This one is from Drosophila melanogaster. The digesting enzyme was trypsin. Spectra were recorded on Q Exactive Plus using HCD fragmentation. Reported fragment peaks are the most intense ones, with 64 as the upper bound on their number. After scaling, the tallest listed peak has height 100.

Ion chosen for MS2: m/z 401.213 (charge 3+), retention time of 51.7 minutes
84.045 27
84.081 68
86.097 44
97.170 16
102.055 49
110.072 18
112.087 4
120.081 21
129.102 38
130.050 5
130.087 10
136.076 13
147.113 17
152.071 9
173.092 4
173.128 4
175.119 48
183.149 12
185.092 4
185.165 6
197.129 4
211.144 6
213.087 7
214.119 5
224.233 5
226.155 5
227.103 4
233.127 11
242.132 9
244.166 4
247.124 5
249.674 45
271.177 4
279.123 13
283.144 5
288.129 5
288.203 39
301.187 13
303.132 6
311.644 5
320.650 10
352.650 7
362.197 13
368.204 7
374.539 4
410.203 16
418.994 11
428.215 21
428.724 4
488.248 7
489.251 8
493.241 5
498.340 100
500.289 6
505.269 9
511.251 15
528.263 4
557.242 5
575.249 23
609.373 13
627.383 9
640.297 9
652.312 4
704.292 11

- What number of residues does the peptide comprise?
  10 residues in total.

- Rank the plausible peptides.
  KPDSM[Oxidation]EPILR (prob. 99%)

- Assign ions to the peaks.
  [(84.045, "imm E-H2O"), (84.081, "imm K-NH3"), (86.097, "imm L/I"), (102.055, "imm E"), (112.087, "imm R-NH3"), (175.119, "y1"), (183.149, "internal PI-CO"), (185.092, "internal PD-CO"), (211.144, "internal PI"), (213.087, "internal PD"), (226.155, "b2"), (227.103, "internal EP"), (249.674, "y4^2"), (271.177, "y2-NH3"), (279.123, "b5-H2O^2"), (288.129, "b5^2"), (288.203, "y2"), (352.650, "b6^2"), (410.203, "b4-H2O"), (428.215, "b4"), (498.340, "y4"), (511.251, "b5-CH4SO"), (528.263, "y9-H2O^2"), (557.242, "b5-H2O"), (575.249, "b5"), (609.373, "y5-H2O"), (627.383, "y5"), (640.297, "b6-CH4SO"), (704.292, "b6")]

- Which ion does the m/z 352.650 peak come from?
  The ion at m/z 352.650 is b6^2, corresponding to the first 6 residues (KPDSME), charge 2+.

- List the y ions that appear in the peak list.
  y1, y2, y4 and y5.